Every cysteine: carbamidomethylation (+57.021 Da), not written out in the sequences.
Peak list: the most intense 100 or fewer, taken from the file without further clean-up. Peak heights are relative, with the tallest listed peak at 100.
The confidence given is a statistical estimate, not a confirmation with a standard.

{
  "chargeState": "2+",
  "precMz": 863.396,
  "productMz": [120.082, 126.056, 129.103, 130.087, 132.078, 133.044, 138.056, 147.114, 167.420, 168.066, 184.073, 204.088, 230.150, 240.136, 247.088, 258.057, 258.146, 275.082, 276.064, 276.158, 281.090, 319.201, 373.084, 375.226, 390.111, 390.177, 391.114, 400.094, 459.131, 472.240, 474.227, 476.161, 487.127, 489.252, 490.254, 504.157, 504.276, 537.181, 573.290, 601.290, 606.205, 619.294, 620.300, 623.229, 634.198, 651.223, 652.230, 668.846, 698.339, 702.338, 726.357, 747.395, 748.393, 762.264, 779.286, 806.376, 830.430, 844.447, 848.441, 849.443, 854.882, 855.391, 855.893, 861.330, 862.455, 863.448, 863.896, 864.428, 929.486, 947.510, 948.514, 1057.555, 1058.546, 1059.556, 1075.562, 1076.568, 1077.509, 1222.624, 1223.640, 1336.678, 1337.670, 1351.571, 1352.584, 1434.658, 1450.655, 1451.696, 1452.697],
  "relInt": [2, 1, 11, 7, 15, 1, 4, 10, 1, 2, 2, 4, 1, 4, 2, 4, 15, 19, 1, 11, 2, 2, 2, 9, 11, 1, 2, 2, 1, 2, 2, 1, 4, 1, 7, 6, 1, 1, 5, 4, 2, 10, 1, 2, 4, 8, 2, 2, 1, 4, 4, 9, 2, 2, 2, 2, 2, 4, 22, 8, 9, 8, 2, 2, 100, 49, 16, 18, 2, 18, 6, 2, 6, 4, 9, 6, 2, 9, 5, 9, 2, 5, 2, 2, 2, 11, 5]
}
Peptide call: NCDNFQVTKEDVEK
Posterior probability: 99%
Neutral mass: 1724.777 Da; Residues the ladder does not order: none
Annotated peaks: 147.114 [y1] | 276.158 [y2] | 375.226 [y3] | 490.254 [y4] | 619.294 [y5] | 747.395 [y6] | 848.441 [y7] | 947.510 [y8] | 1075.562 [y9] | 1222.624 [y10] | 1336.678 [y11] | 668.846 [y11^2+] | 1451.696 [y12] | 726.357 [y12^2+] | 806.376 [y13^2+] | 275.082 [b2] | 390.111 [b3] | 504.157 [b4] | 651.223 [b5] | 779.286 [b6] | 1351.571 [b11] | 1450.655 [b12] | 129.103 [y1-H2O] | 130.087 [y1-NH3] | 258.146 [y2-H2O] | 472.240 [y4-H2O] | 601.290 [y5-H2O] | 830.430 [y7-H2O] | 929.486 [y8-H2O] | 1057.555 [y9-H2O] | 1058.546 [y9-NH3] | 258.057 [b2-NH3] | 373.084 [b3-NH3] | 487.127 [b4-NH3] | 634.198 [b5-NH3] | 762.264 [b6-NH3] | 861.330 [b7-NH3] | 247.088 [a2] | 476.161 [a4] | 623.229 [a5] | 854.882 [p-NH3^2+] | 230.150 [int(TK)] | 276.064 [int(CD)] | 390.177 [int(NFQ)] | 489.252 [int(NFQV)] | 537.181 [int(CDNF)] | 120.082 [imm. F] | 133.044 [imm. C(cam)] | 391.114 [b3 iso1] | 620.300 [y5 iso1] | 652.230 [b5 iso1] | 748.393 [y6 iso1] | 849.443 [y7 iso1] | 855.391 [p-NH3^2+ iso1] | 855.893 [p-NH3^2+ iso2] | 948.514 [y8 iso1] | 1059.556 [y9-NH3 iso1] | 1076.568 [y9 iso1] | 1337.670 [y11 iso1] | 1352.584 [b11 iso1] | 1452.697 [y12 iso1]

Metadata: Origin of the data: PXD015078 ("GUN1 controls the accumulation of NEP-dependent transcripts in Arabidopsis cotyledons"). This one is from Arabidopsis thaliana. Experimental condition: strain: Col-0; genotype: wild type; material: seedlings (cotyledons); treatment: lincomycin; time: 6 days after sowing; extract: soluble protein fraction. The proteins underwent trypsin digestion. The instrument in this experiment was Q Exactive.